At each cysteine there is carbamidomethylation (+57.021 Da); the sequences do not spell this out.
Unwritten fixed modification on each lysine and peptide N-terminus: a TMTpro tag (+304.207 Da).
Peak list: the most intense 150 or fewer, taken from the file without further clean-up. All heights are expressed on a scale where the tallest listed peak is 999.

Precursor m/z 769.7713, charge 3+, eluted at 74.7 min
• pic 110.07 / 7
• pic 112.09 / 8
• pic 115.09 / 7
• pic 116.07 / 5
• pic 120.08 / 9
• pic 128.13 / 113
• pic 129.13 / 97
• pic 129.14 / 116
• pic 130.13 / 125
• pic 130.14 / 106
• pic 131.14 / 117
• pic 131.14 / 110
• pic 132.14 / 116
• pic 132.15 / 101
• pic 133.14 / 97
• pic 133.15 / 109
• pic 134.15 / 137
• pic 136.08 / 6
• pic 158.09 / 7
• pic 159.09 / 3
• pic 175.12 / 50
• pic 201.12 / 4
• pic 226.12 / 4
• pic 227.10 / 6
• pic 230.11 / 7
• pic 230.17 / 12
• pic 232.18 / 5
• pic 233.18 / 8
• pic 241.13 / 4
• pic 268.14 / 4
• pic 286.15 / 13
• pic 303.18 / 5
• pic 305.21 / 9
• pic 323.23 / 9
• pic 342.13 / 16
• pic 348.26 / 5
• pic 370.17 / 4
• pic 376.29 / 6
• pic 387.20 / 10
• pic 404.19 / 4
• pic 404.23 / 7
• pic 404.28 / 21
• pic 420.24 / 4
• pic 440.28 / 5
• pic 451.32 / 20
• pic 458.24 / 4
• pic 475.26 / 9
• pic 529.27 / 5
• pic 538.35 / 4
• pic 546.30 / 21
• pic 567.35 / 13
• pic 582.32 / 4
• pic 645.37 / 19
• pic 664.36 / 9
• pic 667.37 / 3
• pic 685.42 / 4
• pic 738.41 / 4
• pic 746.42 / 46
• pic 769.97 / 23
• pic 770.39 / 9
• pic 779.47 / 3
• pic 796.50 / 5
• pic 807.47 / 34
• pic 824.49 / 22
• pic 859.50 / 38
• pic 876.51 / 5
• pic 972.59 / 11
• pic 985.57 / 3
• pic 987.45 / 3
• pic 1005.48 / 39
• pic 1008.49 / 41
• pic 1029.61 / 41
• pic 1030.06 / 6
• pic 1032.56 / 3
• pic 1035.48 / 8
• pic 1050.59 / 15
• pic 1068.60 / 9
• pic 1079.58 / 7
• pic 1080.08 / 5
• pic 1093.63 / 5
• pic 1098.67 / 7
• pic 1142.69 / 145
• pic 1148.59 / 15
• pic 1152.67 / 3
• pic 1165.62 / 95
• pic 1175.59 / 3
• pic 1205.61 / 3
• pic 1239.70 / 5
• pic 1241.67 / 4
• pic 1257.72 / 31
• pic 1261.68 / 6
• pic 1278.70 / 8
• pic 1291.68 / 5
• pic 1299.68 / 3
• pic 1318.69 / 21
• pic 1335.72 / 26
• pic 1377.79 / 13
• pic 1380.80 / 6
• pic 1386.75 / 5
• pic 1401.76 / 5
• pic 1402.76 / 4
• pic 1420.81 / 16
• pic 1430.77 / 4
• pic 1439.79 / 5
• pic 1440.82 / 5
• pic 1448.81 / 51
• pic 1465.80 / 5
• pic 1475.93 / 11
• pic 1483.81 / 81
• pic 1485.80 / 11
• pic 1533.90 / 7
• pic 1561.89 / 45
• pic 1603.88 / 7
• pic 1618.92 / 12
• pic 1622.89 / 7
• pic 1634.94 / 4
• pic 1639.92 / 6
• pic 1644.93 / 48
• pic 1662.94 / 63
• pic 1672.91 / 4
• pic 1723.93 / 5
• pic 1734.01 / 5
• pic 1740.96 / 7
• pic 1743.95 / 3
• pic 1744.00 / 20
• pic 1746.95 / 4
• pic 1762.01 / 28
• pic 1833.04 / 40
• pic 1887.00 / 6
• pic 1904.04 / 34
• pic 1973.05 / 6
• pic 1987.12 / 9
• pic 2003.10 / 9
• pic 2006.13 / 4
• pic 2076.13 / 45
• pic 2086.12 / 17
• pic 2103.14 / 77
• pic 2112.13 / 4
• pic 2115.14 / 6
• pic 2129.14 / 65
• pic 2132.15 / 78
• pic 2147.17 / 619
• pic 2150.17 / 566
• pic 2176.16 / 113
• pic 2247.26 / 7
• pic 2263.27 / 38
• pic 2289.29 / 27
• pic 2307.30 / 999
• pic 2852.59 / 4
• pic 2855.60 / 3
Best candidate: VYTRPEDLGLLTVAATQR
ID confidence: 0.99
Monoisotopic mass: 2306.2919 Da | Precursor error: +0.1 ppm | Bonds covered: 17 of 17 | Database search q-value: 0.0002 | Precursor neutral mass: 2306.292 Da | Residues whose order the peaks leave open: none
Fragment matches: imm. R-NH3 (112.09), tag reporter (128.13), tag reporter (129.13), tag reporter (129.14), tag reporter (130.13), tag reporter (130.14), tag reporter (131.14), tag reporter (131.14), tag reporter (132.14), tag reporter (132.15), tag reporter (133.14), tag reporter (133.15), tag reporter (134.15), imm. Y (136.08), y1-NH3 (158.09), y1 (175.12), y2-NH3 (286.15), y2 (303.18), whole tag (305.21), int(PED) (342.13), a1 (376.29), y3-NH3 (387.20), y3 (404.23), b1 (404.28), y4-NH3 (458.24), y4 (475.26), y5-NH3 (529.27), y5 (546.30), b2 (567.35), y6 (645.37), y7 (746.42), a4 (796.50), b4-NH3 (807.47), b4 (824.49), y8 (859.50), y9 (972.59), y10 (1029.61), b6 (1050.59), y11 (1142.69), b7-NH3 (1148.59), b7 (1165.62), y12-H2O (1239.70), y12 (1257.72), b8-NH3 (1261.68), b8 (1278.70), b9-NH3 (1318.69), b9 (1335.72), y13 (1386.75), a10 (1420.81), b10 (1448.81), y14-H2O (1465.80), y14 (1483.81), a11 (1533.90), b11 (1561.89), y15-NH3 (1622.89), a12 (1634.94), y15 (1639.92), b12-H2O (1644.93), b12 (1662.94), y16-NH3 (1723.93), a13 (1734.01), y16 (1740.96), b13-H2O (1744.00), b13 (1762.01), b14 (1833.04), y17-NH3 (1887.00), y17 (1904.04), b16-H2O (1987.12), precursor (2307.30)

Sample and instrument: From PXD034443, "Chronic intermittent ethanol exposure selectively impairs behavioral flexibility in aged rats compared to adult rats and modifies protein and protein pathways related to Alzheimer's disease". Sample organism: Rattus norvegicus. Recorded for this sample: material: hippocampus; time: aged (70 weeks old at start); tmt mix: ethanol gavage and water gavage rats; fraction: 10. Enzyme used for proteolysis: trypsin. MS/MS acquired on Q Exactive HF.